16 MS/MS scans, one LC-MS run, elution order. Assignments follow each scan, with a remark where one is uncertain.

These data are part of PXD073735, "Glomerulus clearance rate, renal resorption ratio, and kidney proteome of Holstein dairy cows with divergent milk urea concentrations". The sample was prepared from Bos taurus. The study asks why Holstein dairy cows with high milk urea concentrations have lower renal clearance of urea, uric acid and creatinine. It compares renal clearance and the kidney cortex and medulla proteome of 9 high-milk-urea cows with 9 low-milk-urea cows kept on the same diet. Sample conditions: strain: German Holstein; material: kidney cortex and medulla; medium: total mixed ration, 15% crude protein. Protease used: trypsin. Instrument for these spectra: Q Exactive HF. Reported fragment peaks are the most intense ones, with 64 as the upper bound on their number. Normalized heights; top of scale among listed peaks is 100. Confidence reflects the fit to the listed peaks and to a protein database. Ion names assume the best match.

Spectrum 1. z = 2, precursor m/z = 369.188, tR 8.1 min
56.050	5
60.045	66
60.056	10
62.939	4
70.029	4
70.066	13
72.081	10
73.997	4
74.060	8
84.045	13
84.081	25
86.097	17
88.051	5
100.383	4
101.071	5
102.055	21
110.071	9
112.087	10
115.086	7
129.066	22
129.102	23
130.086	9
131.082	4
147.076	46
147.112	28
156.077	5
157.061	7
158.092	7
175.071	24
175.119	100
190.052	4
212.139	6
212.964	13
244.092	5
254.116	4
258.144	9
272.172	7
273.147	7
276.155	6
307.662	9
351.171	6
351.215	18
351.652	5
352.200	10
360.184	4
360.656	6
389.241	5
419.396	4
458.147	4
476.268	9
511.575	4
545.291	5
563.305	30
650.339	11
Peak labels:
147.112: y1
276.155: y2
389.241: y3
476.268: y4
563.305: y5
650.339: y6
175.071: b2
129.102: y1-H2O
130.086: y1-NH3
258.144: y2-H2O
545.291: y5-H2O
273.147: y5-H2O++
157.061: b2-H2O
244.092: b3-H2O
60.045: a1
147.076: a2
360.184: p-H2O++
84.045: E-H2O immonium
84.081: K-NH3 immonium
86.097: L/I immonium
102.055: E immonium
Proposed peptide: SSSSLEK
Assignment confidence: 98%
Bond coverage: 6 of 6; Order not fixed by the main ion series: none

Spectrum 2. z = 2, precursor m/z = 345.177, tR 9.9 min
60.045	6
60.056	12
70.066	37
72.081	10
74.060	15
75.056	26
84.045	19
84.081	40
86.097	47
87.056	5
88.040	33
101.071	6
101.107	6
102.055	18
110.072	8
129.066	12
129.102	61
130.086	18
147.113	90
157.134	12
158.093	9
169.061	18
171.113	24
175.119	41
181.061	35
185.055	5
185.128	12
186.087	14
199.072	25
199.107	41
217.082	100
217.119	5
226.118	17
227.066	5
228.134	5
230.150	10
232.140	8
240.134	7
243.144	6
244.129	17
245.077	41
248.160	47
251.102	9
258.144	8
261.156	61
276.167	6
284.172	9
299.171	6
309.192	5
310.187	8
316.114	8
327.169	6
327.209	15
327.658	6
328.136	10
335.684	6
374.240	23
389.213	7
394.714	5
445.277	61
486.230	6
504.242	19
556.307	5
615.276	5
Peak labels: none made
Proposed peptide: none found

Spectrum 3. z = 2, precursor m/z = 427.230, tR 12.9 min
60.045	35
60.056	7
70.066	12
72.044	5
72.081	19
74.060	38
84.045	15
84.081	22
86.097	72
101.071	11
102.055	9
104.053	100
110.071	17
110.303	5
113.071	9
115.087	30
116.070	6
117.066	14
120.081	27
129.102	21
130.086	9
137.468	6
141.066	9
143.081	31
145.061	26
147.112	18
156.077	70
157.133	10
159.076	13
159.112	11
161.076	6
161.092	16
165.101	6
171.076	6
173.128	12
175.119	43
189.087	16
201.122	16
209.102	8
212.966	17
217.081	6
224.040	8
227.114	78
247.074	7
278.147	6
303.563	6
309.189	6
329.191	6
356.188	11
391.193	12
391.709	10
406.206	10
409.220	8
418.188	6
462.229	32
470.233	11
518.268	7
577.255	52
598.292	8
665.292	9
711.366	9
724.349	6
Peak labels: none made
Proposed peptide: no reliable match

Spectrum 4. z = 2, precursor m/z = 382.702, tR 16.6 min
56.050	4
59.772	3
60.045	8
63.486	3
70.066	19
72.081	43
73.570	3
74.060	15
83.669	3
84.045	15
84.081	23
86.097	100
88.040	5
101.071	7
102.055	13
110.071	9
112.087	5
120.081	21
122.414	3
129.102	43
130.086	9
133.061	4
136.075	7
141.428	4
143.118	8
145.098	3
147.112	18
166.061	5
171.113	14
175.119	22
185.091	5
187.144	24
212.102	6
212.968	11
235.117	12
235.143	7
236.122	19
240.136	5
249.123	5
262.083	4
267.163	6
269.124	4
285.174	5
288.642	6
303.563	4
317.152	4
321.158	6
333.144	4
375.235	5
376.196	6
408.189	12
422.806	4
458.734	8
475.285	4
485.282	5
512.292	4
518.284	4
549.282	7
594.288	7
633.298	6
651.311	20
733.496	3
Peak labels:
147.112: y1
321.158: y2
408.189: y3
594.288: y5
651.311: y6
171.113: b2
129.102: y1-H2O
130.086: y1-NH3
288.642: y5-H2O++
633.298: y6-H2O
317.152: y6-H2O++
240.136: b3-H2O
143.118: a2
60.045: S immonium
72.081: V immonium
84.081: K-NH3 immonium
86.097: L/I immonium
Proposed peptide: LGSVSC(+71.04)K
Assignment confidence: 80%

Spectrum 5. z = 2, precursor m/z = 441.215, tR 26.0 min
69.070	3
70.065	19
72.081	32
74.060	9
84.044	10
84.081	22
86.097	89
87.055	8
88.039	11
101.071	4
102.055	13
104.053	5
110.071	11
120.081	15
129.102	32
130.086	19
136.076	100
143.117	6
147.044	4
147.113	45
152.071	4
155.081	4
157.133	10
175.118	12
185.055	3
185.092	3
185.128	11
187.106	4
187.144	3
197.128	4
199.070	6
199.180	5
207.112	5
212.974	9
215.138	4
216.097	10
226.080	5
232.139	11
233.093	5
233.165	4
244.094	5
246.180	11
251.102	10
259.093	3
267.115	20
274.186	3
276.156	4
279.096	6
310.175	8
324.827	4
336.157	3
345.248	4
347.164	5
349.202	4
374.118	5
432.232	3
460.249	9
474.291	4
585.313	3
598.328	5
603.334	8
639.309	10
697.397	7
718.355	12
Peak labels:
147.113: y1
246.180: y2
345.248: y3
474.291: y4
603.334: y5
718.355: y6
279.096: b2
129.102: y1-H2O
130.086: y1-NH3
251.102: a2
374.118: DEE internal
72.081: V immonium
84.044: E-H2O immonium
84.081: K-NH3 immonium
88.039: D immonium
102.055: E immonium
136.076: Y immonium
Proposed peptide: YDEEVVK
Assignment confidence: 95%
Bond coverage: 6 of 6; Order not fixed by the main ion series: none

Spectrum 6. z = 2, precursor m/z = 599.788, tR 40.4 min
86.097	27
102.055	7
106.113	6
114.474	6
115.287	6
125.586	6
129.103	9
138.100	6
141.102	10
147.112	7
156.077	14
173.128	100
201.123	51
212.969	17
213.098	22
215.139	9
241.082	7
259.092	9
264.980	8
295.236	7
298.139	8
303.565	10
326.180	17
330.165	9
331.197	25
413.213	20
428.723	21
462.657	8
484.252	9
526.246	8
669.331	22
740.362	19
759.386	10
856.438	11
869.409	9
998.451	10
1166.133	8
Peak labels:
147.112: y1
869.409: y7
998.451: y8
201.123: b2
330.165: b3
129.103: y1-H2O
173.128: a2
86.097: L/I immonium
102.055: E immonium
Proposed peptide: LSEM(+15.99)DSILM(+15.99)K
Assignment confidence: 35%

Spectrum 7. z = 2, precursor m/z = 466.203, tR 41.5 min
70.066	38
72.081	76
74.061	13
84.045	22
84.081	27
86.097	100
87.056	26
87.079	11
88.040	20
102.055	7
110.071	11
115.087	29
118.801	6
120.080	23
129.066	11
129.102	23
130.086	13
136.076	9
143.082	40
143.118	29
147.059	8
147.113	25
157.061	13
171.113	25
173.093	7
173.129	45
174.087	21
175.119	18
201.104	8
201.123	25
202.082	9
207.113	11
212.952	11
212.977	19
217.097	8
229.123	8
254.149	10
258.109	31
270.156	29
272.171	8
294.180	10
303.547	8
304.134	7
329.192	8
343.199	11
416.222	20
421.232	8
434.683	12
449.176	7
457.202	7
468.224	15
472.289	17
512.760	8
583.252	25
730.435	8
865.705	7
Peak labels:
147.113: y1
294.180: y2
468.224: y3
583.252: y4
202.082: b2
129.102: y1-H2O
130.086: y1-NH3
87.056: a1
174.087: a2
84.081: K-NH3 immonium
88.040: D immonium
120.080: F immonium
Proposed peptide: NSFDC(+71.04)FK
Assignment confidence: 85%
Bond coverage: 5 of 6; Order not fixed by the main ion series: N1-S2

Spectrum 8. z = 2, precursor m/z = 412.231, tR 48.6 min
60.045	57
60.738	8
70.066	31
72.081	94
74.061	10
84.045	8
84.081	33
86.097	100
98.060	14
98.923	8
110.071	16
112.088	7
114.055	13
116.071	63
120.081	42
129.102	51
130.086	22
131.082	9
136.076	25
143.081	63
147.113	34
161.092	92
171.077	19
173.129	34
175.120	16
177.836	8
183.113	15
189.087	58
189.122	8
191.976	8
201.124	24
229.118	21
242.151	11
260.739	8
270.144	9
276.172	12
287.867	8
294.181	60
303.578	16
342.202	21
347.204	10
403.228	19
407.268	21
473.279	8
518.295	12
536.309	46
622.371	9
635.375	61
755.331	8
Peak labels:
147.113: y1
294.181: y2
407.268: y3
536.309: y4
635.375: y5
189.087: b2
129.102: y1-H2O
130.086: y1-NH3
276.172: y2-H2O
518.295: y4-H2O
171.077: b2-H2O
270.144: b3-H2O
60.045: a1
161.092: a2
403.228: p-H2O++
173.129: TV-CO internal
183.113: TV-H2O internal
201.124: TV internal
229.118: VE internal
342.202: VEI internal
72.081: V immonium
74.061: T immonium
84.045: E-H2O immonium
84.081: K-NH3 immonium
86.097: L/I immonium
120.081: F immonium
Proposed peptide: STVEIFK
Assignment confidence: 85%
Bond coverage: 5 of 6; Order not fixed by the main ion series: S1-T2

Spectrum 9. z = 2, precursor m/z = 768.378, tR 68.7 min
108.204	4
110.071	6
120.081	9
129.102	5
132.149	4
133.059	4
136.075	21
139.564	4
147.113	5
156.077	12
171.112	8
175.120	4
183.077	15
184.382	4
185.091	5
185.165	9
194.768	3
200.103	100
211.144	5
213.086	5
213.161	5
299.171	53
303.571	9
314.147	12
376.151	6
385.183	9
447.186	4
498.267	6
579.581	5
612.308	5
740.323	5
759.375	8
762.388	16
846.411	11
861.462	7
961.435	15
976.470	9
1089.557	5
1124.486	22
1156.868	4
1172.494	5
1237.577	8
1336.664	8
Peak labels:
175.120: y1
762.388: y7
861.462: y8
976.470: y9
1089.557: y10
213.086: b2
376.151: b3
447.186: b4
185.091: a2
759.375: p-H2O++
120.081: F immonium
136.075: Y immonium
Proposed peptide: DPYALDVPNTAFGR
Assignment confidence: 95%
Bond coverage: 7 of 13; Order not fixed by the main ion series: D1-P2, P8-G13

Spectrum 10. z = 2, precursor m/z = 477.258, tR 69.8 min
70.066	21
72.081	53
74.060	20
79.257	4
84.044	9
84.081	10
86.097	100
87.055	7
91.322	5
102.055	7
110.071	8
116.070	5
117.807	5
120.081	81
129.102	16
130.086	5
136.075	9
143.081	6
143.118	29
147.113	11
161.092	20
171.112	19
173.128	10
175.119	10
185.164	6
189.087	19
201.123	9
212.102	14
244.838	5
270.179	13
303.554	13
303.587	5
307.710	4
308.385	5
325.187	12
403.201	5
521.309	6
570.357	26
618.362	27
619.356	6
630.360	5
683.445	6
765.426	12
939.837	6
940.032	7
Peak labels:
147.113: y1
521.309: y4
618.362: y5
765.426: y6
189.087: b2
129.102: y1-H2O
130.086: y1-NH3
74.060: a1
161.092: a2
212.102: PN internal
325.187: PNL internal
70.066: P immonium
84.081: K-NH3 immonium
86.097: L/I immonium
87.055: N immonium
120.081: F immonium
Proposed peptide: TSFPNLFK
Assignment confidence: 75%

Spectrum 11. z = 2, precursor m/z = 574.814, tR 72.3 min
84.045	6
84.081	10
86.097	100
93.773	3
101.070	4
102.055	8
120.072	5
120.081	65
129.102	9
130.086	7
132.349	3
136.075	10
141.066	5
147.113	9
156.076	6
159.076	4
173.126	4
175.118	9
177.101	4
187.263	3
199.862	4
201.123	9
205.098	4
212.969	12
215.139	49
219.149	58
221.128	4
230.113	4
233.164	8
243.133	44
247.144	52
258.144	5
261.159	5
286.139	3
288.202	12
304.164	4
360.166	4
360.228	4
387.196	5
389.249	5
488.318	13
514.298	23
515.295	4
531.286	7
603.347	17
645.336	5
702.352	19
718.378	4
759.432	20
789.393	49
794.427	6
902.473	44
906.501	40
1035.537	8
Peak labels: none made
Proposed peptide: unassigned
Some peaks fit a peptide that may have been co-isolated: IEFGVDVITR (2+), giving y1 175.118, b2 243.133, y3 389.249, y4 488.318, y5 603.347, y7 759.432, y8 906.501

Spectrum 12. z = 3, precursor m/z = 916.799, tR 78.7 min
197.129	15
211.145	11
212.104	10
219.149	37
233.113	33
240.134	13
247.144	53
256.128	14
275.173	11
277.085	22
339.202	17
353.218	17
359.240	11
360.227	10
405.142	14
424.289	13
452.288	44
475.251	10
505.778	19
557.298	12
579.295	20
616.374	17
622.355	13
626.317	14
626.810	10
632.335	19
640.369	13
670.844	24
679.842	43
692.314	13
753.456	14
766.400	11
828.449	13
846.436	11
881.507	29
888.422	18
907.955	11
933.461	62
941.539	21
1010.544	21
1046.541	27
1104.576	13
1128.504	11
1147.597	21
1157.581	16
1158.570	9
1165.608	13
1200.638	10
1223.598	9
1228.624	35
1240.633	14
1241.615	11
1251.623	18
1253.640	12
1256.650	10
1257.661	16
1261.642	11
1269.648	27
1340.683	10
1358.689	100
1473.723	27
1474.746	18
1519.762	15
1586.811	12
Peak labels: none made
Proposed peptide: none found
Some peaks fit a peptide that may have been co-isolated: VFLDPNTLSDDGTVALR (2+), giving b2 247.144, y3 359.240, b3 360.227, b4 475.251, y6 616.374, y8 846.436, y9 933.461, y10 1046.541, y11 1147.597, y12 1261.642, y13 1358.689, y14 1473.723, y15 1586.811

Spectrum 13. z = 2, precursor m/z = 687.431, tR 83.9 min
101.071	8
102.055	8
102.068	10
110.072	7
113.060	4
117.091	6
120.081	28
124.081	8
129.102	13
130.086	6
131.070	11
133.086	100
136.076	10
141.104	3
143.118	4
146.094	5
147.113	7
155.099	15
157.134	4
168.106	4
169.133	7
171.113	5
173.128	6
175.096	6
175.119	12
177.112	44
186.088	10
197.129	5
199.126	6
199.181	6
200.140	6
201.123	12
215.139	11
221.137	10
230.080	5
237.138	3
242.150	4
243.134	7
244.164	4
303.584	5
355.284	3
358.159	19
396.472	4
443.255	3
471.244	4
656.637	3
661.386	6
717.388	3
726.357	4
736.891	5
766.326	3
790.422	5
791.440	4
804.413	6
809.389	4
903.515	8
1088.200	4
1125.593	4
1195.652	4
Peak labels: none made
Proposed peptide: unknown

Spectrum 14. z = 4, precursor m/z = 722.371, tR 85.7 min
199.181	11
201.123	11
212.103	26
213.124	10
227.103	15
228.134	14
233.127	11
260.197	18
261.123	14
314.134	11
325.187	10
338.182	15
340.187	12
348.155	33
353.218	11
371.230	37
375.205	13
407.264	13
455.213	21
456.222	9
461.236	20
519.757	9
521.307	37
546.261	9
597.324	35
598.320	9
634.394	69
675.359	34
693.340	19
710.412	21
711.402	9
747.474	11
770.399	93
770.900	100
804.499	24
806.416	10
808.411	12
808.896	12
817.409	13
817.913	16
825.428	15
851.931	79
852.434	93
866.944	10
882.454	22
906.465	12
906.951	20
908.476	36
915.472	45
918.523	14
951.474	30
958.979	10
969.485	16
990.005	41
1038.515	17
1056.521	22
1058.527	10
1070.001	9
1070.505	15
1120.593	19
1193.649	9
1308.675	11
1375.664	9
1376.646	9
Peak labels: none made
Proposed peptide: unknown
Some peaks fit a peptide that may have been co-isolated: KIEPELDGSSPVTSHDSSTNGLINFIK (4+), giving y2 260.197, b3 371.230, y3 407.264, y4 521.307, b5 597.324, y5 634.394, b6 710.412, y6 747.474, y7 804.499, b8 882.454, b9 969.485, b10 1056.521, y11 1193.649, y12 1308.675

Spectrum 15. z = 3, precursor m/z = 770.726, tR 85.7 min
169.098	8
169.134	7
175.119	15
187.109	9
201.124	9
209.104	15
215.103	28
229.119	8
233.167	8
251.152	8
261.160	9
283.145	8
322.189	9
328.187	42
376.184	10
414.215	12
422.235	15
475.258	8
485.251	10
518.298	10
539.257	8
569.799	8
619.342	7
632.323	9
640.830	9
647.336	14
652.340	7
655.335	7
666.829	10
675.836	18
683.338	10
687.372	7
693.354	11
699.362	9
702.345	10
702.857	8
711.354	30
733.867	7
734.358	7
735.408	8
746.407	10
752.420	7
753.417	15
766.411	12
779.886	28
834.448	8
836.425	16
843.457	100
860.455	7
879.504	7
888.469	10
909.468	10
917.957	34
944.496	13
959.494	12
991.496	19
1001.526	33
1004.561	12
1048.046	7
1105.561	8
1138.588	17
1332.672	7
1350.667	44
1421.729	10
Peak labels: none made
Proposed peptide: unknown
Some peaks fit a peptide that may have been co-isolated: VDLFYLHAPDHGTPVEETLR (3+), giving y1 175.119, b2 215.103, b3 328.187, b4 475.258, y5 647.336, y6 746.407, y7 843.457, b8 959.494, y9 1001.526, y10 1138.588, y12 1350.667

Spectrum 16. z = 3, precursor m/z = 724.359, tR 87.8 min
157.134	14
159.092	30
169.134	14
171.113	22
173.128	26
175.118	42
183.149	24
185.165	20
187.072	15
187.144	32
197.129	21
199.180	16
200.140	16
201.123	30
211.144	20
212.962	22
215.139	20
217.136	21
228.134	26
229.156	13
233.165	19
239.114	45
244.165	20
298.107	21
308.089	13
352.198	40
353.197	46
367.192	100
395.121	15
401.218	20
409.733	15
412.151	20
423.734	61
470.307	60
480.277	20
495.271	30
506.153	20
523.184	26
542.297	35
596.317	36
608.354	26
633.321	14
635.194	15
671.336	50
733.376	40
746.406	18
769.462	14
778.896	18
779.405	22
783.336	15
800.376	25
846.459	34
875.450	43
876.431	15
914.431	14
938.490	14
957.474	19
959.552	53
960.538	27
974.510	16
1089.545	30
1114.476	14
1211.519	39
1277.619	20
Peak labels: none made
Proposed peptide: unassigned